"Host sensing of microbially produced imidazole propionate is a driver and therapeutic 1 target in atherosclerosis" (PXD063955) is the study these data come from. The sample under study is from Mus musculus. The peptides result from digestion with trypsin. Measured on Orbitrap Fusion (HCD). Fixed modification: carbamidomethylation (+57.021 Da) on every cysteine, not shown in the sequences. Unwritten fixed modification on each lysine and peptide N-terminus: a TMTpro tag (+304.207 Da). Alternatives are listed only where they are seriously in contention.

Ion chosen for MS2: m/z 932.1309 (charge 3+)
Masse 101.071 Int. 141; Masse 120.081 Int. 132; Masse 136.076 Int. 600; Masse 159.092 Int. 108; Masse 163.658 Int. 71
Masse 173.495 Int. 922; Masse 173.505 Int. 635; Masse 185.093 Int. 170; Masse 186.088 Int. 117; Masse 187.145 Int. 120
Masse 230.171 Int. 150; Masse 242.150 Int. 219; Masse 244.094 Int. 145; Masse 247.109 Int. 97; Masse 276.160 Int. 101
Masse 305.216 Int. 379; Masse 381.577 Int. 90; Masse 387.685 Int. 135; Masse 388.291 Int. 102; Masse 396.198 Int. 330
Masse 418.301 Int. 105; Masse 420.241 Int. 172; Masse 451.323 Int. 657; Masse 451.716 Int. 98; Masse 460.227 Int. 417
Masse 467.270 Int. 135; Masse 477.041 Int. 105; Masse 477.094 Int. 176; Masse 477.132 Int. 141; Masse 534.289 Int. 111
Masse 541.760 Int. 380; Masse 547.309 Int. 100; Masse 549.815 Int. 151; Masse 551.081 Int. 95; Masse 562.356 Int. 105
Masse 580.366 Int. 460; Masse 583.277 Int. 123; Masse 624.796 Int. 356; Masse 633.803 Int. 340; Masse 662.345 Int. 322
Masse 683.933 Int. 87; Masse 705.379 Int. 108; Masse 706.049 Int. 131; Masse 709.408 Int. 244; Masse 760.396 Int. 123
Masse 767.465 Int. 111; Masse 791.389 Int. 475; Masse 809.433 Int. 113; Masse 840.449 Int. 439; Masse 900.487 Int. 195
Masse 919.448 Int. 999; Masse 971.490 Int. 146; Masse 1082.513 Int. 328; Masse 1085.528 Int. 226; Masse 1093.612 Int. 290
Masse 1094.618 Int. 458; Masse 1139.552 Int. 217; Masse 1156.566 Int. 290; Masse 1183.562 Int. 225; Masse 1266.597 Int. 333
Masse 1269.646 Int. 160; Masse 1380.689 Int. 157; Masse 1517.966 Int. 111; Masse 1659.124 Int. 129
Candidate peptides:
1) DNQEQYTTIQIANMMEEK (prob. 90%)
PTMs: only the fixed ones; Elemental formula: C106[13C]14H194N26[15N]4O41S2; Calculated mass: 2793.3810 Da; Backbone bonds with an ion: 15 of 17; Residues the ladder does not order: T8-Q10
Peaks accounted for: {"101.071": "Q immonium", "136.076": "Y immonium", "186.088": "internal AN", "242.150": "internal IQ", "305.216": "cleaved tag", "420.241": "b1+", "451.323": "y1+", "534.289": "b2+", "562.356": "y2-H2O+", "580.366": "y2+", "662.345": "b3+", "709.408": "y3+", "791.389": "b4+", "840.449": "y4+", "919.448": "b5+", "971.490": "y5+", "1082.513": "b6+", "1085.528": "y6+", "1139.552": "y7-NH3+", "1156.566": "y7+", "1183.562": "b7+", "1266.597": "b8-H2O+", "1269.646": "y8+", "1380.689": "y9-NH3+"}